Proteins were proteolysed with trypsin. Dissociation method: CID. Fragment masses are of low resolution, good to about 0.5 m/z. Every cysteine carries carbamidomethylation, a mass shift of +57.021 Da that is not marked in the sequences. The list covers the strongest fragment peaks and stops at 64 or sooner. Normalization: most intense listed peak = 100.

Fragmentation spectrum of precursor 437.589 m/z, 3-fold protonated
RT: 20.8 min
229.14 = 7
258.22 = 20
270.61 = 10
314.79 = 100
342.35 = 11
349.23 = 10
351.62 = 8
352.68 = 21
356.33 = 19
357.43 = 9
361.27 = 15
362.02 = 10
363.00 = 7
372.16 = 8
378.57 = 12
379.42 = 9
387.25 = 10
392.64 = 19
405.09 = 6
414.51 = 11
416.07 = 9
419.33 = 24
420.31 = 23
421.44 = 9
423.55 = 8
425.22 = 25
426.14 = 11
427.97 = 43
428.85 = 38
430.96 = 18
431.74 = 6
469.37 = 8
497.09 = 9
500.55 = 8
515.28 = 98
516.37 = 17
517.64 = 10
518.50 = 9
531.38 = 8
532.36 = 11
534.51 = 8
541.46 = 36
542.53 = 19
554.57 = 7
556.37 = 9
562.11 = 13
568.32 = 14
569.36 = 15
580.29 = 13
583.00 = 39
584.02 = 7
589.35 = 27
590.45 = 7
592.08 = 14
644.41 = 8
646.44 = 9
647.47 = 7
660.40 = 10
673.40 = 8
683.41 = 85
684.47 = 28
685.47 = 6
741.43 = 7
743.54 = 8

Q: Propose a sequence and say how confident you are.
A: ARIAGVDIPRDK 98%

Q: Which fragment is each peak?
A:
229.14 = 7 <unknown>
258.22 = 20 <unknown>
270.61 = 10 <unknown>
314.79 = 100 <y5++>
342.35 = 11 <b7++>
349.23 = 10 <unknown>
351.62 = 8 <unknown>
352.68 = 21 <unknown>
356.33 = 19 <unknown>
357.43 = 9 <unknown>
361.27 = 15 <unknown>
362.02 = 10 <unknown>
363.00 = 7 <unknown>
372.16 = 8 <y6++>
378.57 = 12 <unknown>
379.42 = 9 <unknown>
387.25 = 10 <unknown>
392.64 = 19 <unknown>
405.09 = 6 <unknown>
414.51 = 11 <unknown>
416.07 = 9 <unknown>
419.33 = 24 <unknown>
420.31 = 23 <unknown>
421.44 = 9 <unknown>
423.55 = 8 <unknown>
425.22 = 25 <unknown>
426.14 = 11 <unknown>
427.97 = 43 <unknown>
428.85 = 38 <unknown>
430.96 = 18 <unknown>
431.74 = 6 <unknown>
469.37 = 8 <b5>
497.09 = 9 <unknown>
500.55 = 8 <unknown>
515.28 = 98 <y4>
516.37 = 17 <y4 iso1>
517.64 = 10 <unknown>
518.50 = 9 <unknown>
531.38 = 8 <unknown>
532.36 = 11 <unknown>
534.51 = 8 <unknown>
541.46 = 36 <unknown>
542.53 = 19 <unknown>
554.57 = 7 <unknown>
556.37 = 9 <unknown>
562.11 = 13 <unknown>
568.32 = 14 <b6>
569.36 = 15 <unknown>
580.29 = 13 <unknown>
583.00 = 39 <b11++>
584.02 = 7 <unknown>
589.35 = 27 <unknown>
590.45 = 7 <unknown>
592.08 = 14 <unknown>
644.41 = 8 <unknown>
646.44 = 9 <unknown>
647.47 = 7 <unknown>
660.40 = 10 <unknown>
673.40 = 8 <unknown>
683.41 = 85 <b7>
684.47 = 28 <b7 iso1>
685.47 = 6 <unknown>
741.43 = 7 <unknown>
743.54 = 8 <y6>